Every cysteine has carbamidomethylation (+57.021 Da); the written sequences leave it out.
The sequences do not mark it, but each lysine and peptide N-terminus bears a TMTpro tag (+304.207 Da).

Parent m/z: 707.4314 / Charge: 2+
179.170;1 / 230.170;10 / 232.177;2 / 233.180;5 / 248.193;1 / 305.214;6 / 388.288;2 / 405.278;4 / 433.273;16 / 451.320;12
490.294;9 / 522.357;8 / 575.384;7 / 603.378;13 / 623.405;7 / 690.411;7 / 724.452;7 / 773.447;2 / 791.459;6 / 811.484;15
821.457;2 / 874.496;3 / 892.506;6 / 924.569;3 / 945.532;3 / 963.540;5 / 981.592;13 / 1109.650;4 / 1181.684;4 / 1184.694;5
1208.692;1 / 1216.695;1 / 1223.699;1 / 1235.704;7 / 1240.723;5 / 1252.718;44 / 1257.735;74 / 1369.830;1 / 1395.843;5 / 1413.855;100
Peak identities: y1 +K at 451.32; y2 +A at 522.36; y3 +T at 623.41; y4 +T at 724.45; y5 +S at 811.48; y6 +I at 924.57; y7 +G at 981.59; b1 +Q at 433.27; b2 +G at 490.29; b3 +I at 603.38; b4 +S at 690.41; b5 +T at 791.46; b6 +T at 892.51; b7 +A at 963.54; b5-H2O at 773.45; b6-H2O at 874.50; b7-H2O at 945.53; a1 at 405.28; a3 at 575.38; precursor at 1413.86; whole tag at 305.21
Leading candidate: QGISTTAK
Confidence: 99%
Calculated monoisotopic mass: 1412.8484 Da
Intensity explained: 59%
Backbone bonds with an ion: 7 of 7
Species: Python bivittatus
Observed mass: 1412.848 Da
Order not fixed by the main ion series: none

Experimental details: Derived from Python bivittatus. Recorded for this sample: material: heart ventricle tissue; mixed: pooled feeding timepoints (TMT multiplex). Proteolytic enzyme: trypsin. The instrument was Q Exactive HF-X. Charge deconvolution was applied to those fragments whose charge was readable.